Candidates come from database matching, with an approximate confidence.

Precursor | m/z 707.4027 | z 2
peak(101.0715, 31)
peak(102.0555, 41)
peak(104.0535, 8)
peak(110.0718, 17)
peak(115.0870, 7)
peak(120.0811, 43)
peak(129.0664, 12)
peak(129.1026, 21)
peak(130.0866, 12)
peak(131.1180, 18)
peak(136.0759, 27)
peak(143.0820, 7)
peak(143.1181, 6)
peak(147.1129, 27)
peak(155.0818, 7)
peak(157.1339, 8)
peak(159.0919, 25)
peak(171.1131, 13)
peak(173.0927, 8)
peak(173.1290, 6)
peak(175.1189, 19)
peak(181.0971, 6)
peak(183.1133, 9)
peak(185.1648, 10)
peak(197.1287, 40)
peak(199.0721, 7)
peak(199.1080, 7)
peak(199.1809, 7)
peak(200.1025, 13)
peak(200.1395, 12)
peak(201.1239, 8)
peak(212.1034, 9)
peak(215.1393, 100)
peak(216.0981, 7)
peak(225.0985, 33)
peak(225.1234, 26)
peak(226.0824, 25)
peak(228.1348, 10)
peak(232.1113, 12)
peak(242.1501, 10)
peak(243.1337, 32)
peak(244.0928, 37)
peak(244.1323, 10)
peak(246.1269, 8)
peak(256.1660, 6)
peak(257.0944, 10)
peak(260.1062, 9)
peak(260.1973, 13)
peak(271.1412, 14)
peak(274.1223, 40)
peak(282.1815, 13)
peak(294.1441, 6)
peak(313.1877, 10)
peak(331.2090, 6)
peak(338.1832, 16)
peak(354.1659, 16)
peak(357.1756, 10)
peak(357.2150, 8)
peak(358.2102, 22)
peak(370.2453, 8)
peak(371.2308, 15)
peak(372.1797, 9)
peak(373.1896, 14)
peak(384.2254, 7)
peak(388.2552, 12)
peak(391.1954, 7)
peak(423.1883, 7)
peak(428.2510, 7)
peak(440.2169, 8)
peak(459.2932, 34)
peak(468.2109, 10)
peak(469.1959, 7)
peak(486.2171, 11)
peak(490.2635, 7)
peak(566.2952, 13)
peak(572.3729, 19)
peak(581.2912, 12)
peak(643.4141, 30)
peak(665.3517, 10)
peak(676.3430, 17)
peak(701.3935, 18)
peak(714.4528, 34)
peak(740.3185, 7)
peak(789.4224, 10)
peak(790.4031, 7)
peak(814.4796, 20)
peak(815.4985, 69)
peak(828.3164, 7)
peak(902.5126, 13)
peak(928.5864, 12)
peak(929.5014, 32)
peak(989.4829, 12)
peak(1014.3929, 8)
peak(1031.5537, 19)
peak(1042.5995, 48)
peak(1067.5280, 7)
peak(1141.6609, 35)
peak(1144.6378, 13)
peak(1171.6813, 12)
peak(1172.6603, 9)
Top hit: EIENITAAIAQLK
Confidence: near certain, 99%
Also possible: none found
Mods: none
Elemental formula: C62H108N16O21
Mass error: +2.4 ppm
Backbone bonds with an ion: 11 of 12
Precursor neutral mass: 1412.791 Da
Marked peaks: 101.0715 = imm(Q); 102.0555 = a1; 129.1026 = y1-H2O; 130.0866 = y1-NH3; 147.1129 = y1; 215.1393 = a2; 225.1234 = b2-H2O; 243.1337 = b2; 256.1660 = int AAI; 260.1973 = y2; 313.1877 = int IAQ; 354.1659 = b3-H2O; 357.1756 = int IEN; 357.2150 = int ITAA; 370.2453 = y3-H2O; 371.2308 = y3-NH3; 372.1797 = b3; 384.2254 = int AIAQ; 388.2552 = y3; 459.2932 = y4; 468.2109 = b4-H2O; 469.1959 = b4-NH3; 486.2171 = b4; 572.3729 = y5; 581.2912 = b5-H2O; 643.4141 = y6; 714.4528 = y7; 815.4985 = y8; 928.5864 = y9; 1171.6813 = y11

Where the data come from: The peptides result from digestion with trypsin. How were the ions fragmented? By HCD.